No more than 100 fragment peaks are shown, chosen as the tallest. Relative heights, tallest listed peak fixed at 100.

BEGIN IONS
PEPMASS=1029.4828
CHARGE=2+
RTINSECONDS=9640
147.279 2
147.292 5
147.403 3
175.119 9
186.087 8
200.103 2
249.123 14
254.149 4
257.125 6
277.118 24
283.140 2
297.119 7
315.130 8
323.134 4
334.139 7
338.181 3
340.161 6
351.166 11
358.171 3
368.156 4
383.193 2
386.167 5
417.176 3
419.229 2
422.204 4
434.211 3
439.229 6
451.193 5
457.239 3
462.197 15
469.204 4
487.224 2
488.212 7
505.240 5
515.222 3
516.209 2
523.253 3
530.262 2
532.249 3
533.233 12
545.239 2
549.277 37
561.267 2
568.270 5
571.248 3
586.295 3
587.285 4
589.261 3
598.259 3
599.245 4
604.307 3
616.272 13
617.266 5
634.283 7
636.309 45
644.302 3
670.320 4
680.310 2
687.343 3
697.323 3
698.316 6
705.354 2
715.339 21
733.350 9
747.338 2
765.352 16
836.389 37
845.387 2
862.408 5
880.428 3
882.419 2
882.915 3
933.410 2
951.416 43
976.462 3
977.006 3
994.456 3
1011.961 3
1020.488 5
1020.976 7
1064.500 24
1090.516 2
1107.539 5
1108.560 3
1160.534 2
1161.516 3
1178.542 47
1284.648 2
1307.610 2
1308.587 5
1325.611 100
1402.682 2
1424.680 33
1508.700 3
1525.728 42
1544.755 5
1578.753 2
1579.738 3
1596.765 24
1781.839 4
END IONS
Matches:
1. FEGQATVFNLDAESPNYR - 99%
Modifications: none
Calculated mass: 2056.9490 Da
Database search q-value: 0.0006
Neutral mass: 2056.951 Da
Order taken from the database: F1-E2, P15-N16
Marked peaks:
175.119  y1
338.181  y2
549.277  y4
636.309  y5
765.352  y6
836.389  y7
951.416  y8
1064.500  y9
1178.542  y10
1325.611  y11
1424.680  y12
1525.728  y13
1596.765  y14
1781.839  y16
277.118  b2
334.139  b3
462.197  b4
533.233  b5
634.283  b6
733.350  b7
994.456  b9
1107.539  b10
434.211  y3-H2O
532.249  y4-NH3
747.338  y6-H2O
933.410  y8-H2O
1160.534  y10-H2O
1161.516  y10-NH3
1307.610  y11-H2O
1308.587  y11-NH3
1508.700  y13-NH3
1578.753  y14-H2O
1579.738  y14-NH3
882.419  y16-H2O++
882.915  y16-NH3++
515.222  b5-H2O
516.209  b5-NH3
616.272  b6-H2O
715.339  b7-H2O
862.408  b8-H2O
1090.516  b10-NH3
249.123  a2
505.240  a5
705.354  a7
1020.976  precursor-NH3++
186.087  internal-GQ
200.103  internal-QA
257.125  internal-GQA
297.119  internal-EGQ-H2O
315.130  internal-EGQ
358.171  internal-GQAT
386.167  internal-EGQA
419.229  internal-ATVF

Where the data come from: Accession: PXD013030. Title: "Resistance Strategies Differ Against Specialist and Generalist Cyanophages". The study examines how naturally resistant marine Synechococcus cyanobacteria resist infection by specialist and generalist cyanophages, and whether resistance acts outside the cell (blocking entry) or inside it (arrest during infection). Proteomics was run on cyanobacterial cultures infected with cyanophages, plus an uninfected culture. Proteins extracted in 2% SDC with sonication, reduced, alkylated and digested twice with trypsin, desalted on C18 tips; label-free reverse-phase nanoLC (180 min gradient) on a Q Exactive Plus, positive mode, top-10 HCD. Sample details: organism: Synechococcus; treatment: cyanophage infection. For digestion, trypsin was used. Fragmentation mode: HCD.